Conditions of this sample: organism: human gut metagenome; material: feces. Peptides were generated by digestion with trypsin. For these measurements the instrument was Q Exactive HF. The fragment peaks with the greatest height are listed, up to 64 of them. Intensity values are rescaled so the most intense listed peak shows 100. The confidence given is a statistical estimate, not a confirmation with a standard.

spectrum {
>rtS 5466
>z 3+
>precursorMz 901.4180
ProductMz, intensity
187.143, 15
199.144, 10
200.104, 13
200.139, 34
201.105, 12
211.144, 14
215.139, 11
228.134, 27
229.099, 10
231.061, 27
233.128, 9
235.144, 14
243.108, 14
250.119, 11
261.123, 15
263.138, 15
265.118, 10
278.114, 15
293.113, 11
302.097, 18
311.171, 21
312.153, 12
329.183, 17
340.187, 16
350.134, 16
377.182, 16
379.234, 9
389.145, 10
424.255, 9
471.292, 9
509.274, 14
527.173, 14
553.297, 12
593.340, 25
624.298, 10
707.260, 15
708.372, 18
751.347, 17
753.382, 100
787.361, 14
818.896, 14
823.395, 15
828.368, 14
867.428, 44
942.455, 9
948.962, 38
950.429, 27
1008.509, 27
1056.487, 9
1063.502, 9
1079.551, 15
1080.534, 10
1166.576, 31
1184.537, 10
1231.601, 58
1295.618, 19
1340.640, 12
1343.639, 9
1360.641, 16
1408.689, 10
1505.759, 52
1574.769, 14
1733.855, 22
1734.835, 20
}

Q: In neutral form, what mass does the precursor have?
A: Neutral mass: 2701.232 Da; formula: (m/z − 1.00728) × 3.

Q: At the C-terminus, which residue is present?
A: R, that is, arginine.

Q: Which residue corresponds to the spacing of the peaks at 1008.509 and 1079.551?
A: The residue mass of alanine (A) is 71.037, which matches the gap of 71.042.

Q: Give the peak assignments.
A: 200.104 internal AQ; 201.105 internal PM-CO; 211.144 internal PL; 229.099 internal PM; 231.061 b2; 233.128 internal YP-CO; 235.144 internal YV-CO; 243.108 internal QN; 250.119 internal NY-CO; 261.123 internal YP; 263.138 internal YV; 278.114 internal NY; 302.097 b3; 340.187 internal PLE; 377.182 internal NYV; 527.173 b5-NH3; 593.340 y5; 707.260 b6; 708.372 y6; 753.382 y14^2; 818.896 y15^2; 823.395 y7; 867.428 y16^2; 948.962 y17^2; 1008.509 y9; 1079.551 y10; 1166.576 y11; 1295.618 y12; 1408.689 y13; 1505.759 y14; 1733.855 y16

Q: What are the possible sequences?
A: DDAQNYVYPMPLESAGKDDVYVGR, probability 0.99

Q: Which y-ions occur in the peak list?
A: y5, y6, y7, y9, y10, y11, y12, y13, y14, y15, y16 and y17.

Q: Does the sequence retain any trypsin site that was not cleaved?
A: n = 1; after K17.

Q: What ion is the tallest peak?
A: Peak m/z 753.382 -> y14^2: the last 14 residues (PLESAGKDDVYVGR), charge 2+.

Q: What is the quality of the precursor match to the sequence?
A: The m/z should be 901.4183 in theory, so the error is -0.3 ppm.